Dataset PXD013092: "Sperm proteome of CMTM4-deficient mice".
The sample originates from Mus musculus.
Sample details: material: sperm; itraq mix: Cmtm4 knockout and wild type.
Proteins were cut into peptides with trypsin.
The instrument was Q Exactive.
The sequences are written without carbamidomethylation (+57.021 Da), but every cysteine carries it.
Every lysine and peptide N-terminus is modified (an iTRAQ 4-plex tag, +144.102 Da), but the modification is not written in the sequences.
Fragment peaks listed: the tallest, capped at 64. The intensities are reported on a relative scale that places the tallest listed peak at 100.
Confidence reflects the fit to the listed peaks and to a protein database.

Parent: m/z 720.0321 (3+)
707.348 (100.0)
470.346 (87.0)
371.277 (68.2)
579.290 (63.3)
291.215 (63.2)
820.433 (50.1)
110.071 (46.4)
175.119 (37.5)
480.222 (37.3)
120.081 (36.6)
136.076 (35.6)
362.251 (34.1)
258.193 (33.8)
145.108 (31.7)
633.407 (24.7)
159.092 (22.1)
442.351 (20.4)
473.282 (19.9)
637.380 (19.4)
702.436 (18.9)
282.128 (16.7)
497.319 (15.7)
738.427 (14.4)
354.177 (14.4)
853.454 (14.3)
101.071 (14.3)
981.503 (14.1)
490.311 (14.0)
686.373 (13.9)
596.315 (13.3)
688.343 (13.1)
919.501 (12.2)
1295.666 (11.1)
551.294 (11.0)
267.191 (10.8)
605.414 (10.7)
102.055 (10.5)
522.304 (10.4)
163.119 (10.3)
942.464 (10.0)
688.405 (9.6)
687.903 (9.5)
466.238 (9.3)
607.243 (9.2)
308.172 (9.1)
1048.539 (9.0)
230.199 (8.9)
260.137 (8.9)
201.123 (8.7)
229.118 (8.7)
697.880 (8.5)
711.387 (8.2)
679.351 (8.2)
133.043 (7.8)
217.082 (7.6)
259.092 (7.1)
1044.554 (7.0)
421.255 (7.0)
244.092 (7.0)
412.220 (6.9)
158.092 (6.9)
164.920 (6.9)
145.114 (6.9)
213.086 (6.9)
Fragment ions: 291.215: y1, 362.251: y2, 490.311: y3, 637.380: y4, 738.427: y5, 853.454: y6, 260.137: b1, 480.222: b3, 579.290: b4, 707.348: b5, 820.433: b6, 919.501: b7, 1048.539: b8, 473.282: y3-NH3, 551.294: a4, 679.351: a5, 201.123: internal-VE-CO, 217.082: internal-DT, 229.118: internal-VE, 244.092: internal-GAD, 259.092: internal-EE, 101.071: Imm-Q, 102.055: Imm-E, 120.081: Imm-F, 136.076: Imm-Y, 145.108: cleaved tag
Assignment: DYGVQLVEEGADTFQAK
Match probability: 99%
Precursor mass error: -4.1 ppm | Cleavages seen: 13 of 16 | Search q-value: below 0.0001 | Taxon: Mus musculus | Order not fixed by the main ion series: Y2-G3, E9-A11